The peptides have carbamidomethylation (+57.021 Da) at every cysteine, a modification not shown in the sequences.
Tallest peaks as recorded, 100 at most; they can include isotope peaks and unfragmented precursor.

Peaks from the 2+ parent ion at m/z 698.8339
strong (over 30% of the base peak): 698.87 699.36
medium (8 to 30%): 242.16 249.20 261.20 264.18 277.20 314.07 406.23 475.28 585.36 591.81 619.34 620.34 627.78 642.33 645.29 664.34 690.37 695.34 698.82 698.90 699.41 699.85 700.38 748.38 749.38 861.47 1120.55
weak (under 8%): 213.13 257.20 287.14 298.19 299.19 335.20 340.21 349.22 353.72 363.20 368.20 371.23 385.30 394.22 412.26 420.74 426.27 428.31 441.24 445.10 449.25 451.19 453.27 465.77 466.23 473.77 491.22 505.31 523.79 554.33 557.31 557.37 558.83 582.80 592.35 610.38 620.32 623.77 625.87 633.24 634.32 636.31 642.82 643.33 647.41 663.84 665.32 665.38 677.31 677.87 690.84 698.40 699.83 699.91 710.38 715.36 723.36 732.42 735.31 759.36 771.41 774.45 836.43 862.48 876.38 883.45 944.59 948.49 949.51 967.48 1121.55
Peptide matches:
- LYGDSLENVGSDK: 0.99
Modified residues: none
Theoretical neutral mass: 1395.6518 Da
Mass error: +1.0 ppm
Matched intensity: 21%
Protein match: Aspartic proteinase 3 (YPS1, P32329)
Protein positions: 46-58
Neutral mass: 1395.653 Da
Order not shown by the fragments: G3-D4, S11-K13
Fragment matches:
249.20 a2
277.20 b2
349.22 y3
406.23 y4
449.25 b4
505.31 y5
619.34 y6
620.32 y6 isotope
642.33 y12^2
748.38 y7
749.38 y7 isotope
861.47 y8
862.48 y8 isotope
948.49 y9
1120.55 y11
1121.55 y11 isotope

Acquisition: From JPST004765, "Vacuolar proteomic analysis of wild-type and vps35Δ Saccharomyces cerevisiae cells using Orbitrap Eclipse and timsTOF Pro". The sample derives from Saccharomyces cerevisiae. The peptides come from proteins digested with trypsin. Fragments were measured at unit resolution, so match them within 0.5 m/z.